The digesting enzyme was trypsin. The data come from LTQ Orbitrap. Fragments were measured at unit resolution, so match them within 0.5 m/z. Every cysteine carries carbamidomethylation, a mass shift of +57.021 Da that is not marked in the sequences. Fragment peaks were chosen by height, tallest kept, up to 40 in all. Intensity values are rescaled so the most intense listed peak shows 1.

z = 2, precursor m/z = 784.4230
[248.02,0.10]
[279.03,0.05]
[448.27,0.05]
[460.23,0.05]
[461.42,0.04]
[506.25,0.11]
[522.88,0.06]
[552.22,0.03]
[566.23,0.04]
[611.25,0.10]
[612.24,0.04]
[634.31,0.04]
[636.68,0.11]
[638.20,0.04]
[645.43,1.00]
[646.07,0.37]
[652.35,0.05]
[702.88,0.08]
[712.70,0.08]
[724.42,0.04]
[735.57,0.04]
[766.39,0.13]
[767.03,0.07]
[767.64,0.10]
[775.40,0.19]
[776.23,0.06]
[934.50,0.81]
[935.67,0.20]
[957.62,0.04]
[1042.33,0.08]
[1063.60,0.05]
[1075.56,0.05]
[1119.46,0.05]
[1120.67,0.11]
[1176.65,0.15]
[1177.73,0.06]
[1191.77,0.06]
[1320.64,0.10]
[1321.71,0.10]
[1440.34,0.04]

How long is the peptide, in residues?
It contains 14 residues.

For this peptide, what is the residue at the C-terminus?
Residue: lysine (K).

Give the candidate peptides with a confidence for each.
YDLGGKPLLYAETK
Chance of being right: 99%

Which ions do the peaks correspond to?
248.02 is y2 | 448.27 is y4 | 611.25 is y5 | 724.42 is y6 | 934.50 is y8 | 1176.65 is y11 | 645.43 is y12^2 | 702.88 is y13^2 | 279.03 is b2 | 506.25 is b5 | 634.31 is b6 | 957.62 is b9 | 1120.67 is b10 | 1191.77 is b11 | 1320.64 is b12 | 522.88 is y9-H2O^2 | 775.40 is precursor-H2O^2 | 612.24 is y5 isotope | 935.67 is y8 isotope | 1177.73 is y11 isotope

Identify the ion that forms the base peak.
Peak at m/z 645.43, assigned y12^2: the last 12 residues (LGGKPLLYAETK), charge 2+.

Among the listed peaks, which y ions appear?
y2, y4, y5, y6, y8, y11, y12 and y13.

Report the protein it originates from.
20S rRNA accumulation protein 4 (TSR4, P25040), residues 315 to 328.